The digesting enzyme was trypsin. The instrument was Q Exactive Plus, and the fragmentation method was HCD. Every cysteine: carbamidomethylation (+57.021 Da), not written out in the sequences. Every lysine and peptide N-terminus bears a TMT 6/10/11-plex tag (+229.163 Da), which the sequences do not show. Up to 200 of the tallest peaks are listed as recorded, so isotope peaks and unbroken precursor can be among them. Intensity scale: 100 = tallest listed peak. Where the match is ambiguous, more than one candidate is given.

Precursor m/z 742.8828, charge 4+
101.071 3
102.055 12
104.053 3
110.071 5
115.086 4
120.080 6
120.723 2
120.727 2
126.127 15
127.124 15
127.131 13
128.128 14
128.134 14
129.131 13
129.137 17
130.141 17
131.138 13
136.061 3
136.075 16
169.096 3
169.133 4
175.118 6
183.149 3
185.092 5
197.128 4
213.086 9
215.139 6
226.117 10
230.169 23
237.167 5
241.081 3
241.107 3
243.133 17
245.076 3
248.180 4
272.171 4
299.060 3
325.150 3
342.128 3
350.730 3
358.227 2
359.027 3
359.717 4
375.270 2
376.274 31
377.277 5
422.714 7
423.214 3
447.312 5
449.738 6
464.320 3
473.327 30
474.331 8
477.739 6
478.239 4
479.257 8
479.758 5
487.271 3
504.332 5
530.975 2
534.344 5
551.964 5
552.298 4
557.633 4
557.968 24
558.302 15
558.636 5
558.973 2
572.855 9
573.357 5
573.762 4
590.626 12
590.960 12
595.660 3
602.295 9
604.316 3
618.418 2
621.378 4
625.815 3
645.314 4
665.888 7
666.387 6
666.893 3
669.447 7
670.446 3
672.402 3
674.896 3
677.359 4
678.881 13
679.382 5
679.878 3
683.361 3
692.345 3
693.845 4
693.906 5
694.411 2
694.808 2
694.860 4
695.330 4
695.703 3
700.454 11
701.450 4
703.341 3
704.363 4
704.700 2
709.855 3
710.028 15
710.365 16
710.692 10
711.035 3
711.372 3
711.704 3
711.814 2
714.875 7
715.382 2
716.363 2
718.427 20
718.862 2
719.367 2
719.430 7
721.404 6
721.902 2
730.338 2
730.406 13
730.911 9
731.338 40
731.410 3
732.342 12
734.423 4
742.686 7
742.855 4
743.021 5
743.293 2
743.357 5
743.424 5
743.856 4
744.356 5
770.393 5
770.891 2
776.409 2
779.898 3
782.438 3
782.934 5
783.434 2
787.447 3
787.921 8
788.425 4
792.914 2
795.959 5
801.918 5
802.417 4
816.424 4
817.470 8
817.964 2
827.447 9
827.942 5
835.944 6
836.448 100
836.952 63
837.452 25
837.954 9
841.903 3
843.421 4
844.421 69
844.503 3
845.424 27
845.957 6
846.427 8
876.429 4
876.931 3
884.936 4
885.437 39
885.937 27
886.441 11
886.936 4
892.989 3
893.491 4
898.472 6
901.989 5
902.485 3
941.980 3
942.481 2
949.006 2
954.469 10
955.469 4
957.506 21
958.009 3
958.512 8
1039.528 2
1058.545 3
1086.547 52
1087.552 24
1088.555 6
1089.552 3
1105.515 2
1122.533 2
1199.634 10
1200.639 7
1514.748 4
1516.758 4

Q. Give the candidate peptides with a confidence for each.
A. QEDEIIEIPDEGEKS[Phospho]PSSAK
Certainty: secure
Competing matches: none

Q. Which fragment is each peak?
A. 376.274 -> y1; 447.312 -> y2; 534.344 -> y3; 621.378 -> y4; 718.427 -> y5; 359.717 -> y5++; 714.875 -> y9++; 590.626 -> y12+++; 941.980 -> y13++; 358.227 -> b1; 487.271 -> b2; 602.295 -> b3; 731.338 -> b4; 844.421 -> b5; 957.506 -> b6; 1086.547 -> b7; 1199.634 -> b8; 787.447 -> y6-H3PO4; 572.855 -> y7-H3PO4++; 677.359 -> y8-H2O++; 665.888 -> y9-H3PO4++; 730.406 -> y10-H3PO4++; 770.393 -> y10-H2O++; 787.921 -> y11-H3PO4++; 836.448 -> y12-H3PO4++; 876.429 -> y12-H2O++; 892.989 -> y13-H3PO4++; 703.341 -> a4; 816.424 -> a5; 185.092 -> int. PS; 213.086 -> int. PD; 215.139 -> int. EI-CO; 243.133 -> int. EI; 245.076 -> int. ED; 342.128 -> int. PDE; 101.071 -> immonium Q; 102.055 -> immonium E; 230.169 -> tag ion; 126.127 -> tag reporter; 127.124 -> tag reporter; 127.131 -> tag reporter; 128.128 -> tag reporter; 128.134 -> tag reporter; 129.131 -> tag reporter; 129.137 -> tag reporter; 130.141 -> tag reporter; 131.138 -> tag reporter; 377.277 -> y1 isotope; 573.357 -> y7-H3PO4++ isotope; 590.960 -> y12+++ isotope; 666.387 -> y9-H3PO4++ isotope; 666.893 -> y9-H3PO4++ 2nd isotope; 715.382 -> y9++ isotope; 719.430 -> y5 isotope; 730.911 -> y10-H3PO4++ isotope; 731.410 -> y10-H3PO4++ 2nd isotope; 732.342 -> b4 isotope; 770.891 -> y10-H2O++ isotope; 788.425 -> y11-H3PO4++ isotope; 836.952 -> y12-H3PO4++ isotope; 837.452 -> y12-H3PO4++ 2nd isotope; 837.954 -> y12-H3PO4++ 3rd isotope; 845.424 -> b5 isotope; 846.427 -> b5 2nd isotope; 876.931 -> y12-H2O++ isotope; 893.491 -> y13-H3PO4++ isotope; 942.481 -> y13++ isotope; 958.512 -> b6 isotope; 1087.552 -> b7 isotope; 1088.555 -> b7 2nd isotope; 1089.552 -> b7 3rd isotope; 1200.639 -> b8 isotope

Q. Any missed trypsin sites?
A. missed=1; after K14.